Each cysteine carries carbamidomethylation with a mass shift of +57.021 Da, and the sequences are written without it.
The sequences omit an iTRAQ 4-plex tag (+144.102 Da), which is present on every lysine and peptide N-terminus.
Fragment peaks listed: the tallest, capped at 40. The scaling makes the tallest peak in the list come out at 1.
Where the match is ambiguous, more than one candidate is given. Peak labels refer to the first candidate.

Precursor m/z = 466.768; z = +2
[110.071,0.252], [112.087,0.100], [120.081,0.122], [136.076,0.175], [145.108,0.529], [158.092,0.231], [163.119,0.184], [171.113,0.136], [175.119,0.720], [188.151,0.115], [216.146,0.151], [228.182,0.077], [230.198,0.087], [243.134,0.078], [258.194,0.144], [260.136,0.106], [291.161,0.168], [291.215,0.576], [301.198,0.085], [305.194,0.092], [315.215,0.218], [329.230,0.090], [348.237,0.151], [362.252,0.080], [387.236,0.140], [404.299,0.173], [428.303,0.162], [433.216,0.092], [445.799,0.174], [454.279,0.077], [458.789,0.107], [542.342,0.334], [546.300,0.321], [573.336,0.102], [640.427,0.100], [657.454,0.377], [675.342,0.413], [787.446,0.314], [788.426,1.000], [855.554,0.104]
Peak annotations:
- y1, 175.119
- cleaved tag, 145.108
- y6, 675.342
- y5, 546.300
- y1-NH3, 158.092
- b1, 258.194
- b2, 387.236
- imm(R-NH3), 112.087
- y4, 433.216
- a1, 230.198
Putative IDs: {"LELNSGR": "confident"}
Modifications: only the fixed ones | Formula: C36[13C]3H69N12[15N]O13 | Calculated mass: 931.5209 Da | Matched intensity: 32% | Bonds covered: 4 of 6 | Protein match: ATP-binding cassette sub-family F member 2 (Abcf2, Q99LE6) | Taxon: Mus musculus | Measured neutral mass: 931.521 Da | Residues whose order the peaks leave open: N4-G6

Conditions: This sample is of Mus musculus origin. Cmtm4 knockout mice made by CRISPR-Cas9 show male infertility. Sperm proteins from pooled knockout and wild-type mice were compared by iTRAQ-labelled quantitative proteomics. Experimental condition: material: sperm; itraq mix: Cmtm4 knockout and wild type. enzyme=trypsin. The instrument was Q Exactive.